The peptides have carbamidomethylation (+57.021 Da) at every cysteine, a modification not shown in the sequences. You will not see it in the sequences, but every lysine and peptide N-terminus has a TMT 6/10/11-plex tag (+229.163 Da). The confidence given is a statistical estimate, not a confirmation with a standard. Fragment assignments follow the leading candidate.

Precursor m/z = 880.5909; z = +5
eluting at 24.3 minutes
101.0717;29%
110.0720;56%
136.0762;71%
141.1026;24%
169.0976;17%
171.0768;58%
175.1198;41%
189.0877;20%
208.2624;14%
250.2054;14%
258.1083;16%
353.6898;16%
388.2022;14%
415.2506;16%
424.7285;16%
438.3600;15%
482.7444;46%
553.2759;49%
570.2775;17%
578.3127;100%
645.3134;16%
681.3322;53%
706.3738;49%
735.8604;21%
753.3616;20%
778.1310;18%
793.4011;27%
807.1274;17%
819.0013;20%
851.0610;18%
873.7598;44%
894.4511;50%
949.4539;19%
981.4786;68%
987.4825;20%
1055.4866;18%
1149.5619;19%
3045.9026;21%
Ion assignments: 175.1198 is y_1, 553.2759 is y_5, 681.3322 is y_6, 753.3616 is y_14^2, 415.2506 is b_2, 578.3127 is b_3, 706.3738 is b_4, 793.4011 is b_5, 894.4511 is b_6, 981.4786 is b_7, 1149.5619 is b_9, 1055.4866 is y_10-H2O, 141.1026 is PA-CO internal, 169.0976 is PA internal, 171.0768 is ST-H2O internal, 189.0877 is ST internal, 101.0717 is immonium Q, 110.0720 is immonium H, 136.0762 is immonium Y
Peptide: QGYQSTSPALS(ph)PTHQNS(ph)HYRPS(ph)PPHTSPAHQGASYR [doubtful]; alternatively QGYQSTSPALS(ph)PT(ph)HQNSHYRPS(ph)PPHTSPAHQGASYR [doubtful]; alternatively QGYQSTSPALSPT(ph)HQNS(ph)HYRPS(ph)PPHTSPAHQGASYR [doubtful]; alternatively QGYQSTSPALS(ph)PTHQNS(ph)HYRPSPPHTS(ph)PAHQGASYR [doubtful]

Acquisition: The sample was taken from Mus musculus. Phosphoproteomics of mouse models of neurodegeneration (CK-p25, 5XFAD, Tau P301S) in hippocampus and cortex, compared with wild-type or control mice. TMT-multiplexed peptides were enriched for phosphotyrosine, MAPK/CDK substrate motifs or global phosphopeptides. Conditions of this sample: method: TMT labelled, phosphopeptide enrichment, LC-MS/MS. Enzyme: trypsin. Fragmented using HCD.